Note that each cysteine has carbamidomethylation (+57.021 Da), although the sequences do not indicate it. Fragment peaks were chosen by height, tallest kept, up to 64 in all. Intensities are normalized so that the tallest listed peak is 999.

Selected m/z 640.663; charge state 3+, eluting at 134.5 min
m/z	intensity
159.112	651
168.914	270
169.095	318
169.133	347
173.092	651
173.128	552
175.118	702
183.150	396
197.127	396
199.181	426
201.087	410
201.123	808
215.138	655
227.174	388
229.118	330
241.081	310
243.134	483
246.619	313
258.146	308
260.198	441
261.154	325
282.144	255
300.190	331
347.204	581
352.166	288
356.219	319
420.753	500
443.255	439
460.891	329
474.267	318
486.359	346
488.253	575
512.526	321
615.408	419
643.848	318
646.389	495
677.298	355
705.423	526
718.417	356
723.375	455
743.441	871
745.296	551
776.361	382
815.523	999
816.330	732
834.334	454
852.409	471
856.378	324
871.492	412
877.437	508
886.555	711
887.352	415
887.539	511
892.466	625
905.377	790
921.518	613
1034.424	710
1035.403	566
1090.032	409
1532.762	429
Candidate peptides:
#1 EGYHFEAAEASLELLIK	0.90
Monoisotopic mass: 1918.9676 Da
Matched intensity: 24%
Bonds covered: 7 of 16
Protein's organism: Aquifex aeolicus
Peaks accounted for: y2 at 260.198; y4 at 486.359; y5 at 615.408; y7 at 815.523; y8 at 886.555; b7 at 834.334; b8 at 905.377; b9 at 1034.424; b6-H2O at 745.296; b7-H2O at 816.330; b8-H2O at 887.352; internal-LEL at 356.219

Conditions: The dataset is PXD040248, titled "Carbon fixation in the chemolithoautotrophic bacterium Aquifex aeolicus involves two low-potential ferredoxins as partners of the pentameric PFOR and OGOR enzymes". Organism of origin: Aquifex aeolicus. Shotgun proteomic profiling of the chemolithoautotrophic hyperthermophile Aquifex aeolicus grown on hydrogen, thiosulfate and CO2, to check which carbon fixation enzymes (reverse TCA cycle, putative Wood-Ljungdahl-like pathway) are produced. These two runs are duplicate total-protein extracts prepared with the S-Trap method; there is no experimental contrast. Recorded for this sample: strain: VF5; material: cells; medium: SME mineral medium with H2/CO2 and thiosulfate; time: late exponential phase; extract: soluble fraction. The enzyme used for digestion was trypsin. Mass spectrometer Q Exactive, fragmentation HCD.